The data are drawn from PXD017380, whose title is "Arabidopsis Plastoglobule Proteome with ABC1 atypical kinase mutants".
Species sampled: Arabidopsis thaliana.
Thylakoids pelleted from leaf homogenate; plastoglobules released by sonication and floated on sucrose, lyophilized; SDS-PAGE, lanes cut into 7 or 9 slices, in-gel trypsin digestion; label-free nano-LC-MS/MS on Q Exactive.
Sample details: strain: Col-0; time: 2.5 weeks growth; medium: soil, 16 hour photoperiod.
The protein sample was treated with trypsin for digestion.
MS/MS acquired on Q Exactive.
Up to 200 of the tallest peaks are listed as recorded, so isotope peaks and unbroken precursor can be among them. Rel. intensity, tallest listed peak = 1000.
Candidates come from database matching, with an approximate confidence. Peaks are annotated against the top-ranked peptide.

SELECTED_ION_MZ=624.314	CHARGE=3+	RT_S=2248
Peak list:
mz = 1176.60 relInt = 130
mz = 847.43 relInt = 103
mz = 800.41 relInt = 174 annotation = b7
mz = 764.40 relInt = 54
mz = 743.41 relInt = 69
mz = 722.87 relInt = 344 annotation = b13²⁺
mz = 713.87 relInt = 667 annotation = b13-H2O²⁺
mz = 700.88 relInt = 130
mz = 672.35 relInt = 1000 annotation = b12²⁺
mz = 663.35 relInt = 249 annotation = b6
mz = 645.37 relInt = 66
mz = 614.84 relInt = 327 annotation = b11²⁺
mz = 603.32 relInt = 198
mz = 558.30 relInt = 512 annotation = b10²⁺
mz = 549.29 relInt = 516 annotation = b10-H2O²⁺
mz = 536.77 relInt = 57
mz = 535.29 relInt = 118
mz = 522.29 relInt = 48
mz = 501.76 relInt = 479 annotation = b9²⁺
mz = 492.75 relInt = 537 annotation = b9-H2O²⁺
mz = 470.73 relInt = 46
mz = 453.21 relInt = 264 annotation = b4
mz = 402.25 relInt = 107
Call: HLSDPLHTTIIDTFSSS
ID confidence: 0.99
Other contenders: nothing close
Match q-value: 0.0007
Precursor neutral mass: 1869.920 Da
Peptide ends: one end was not made by the enzyme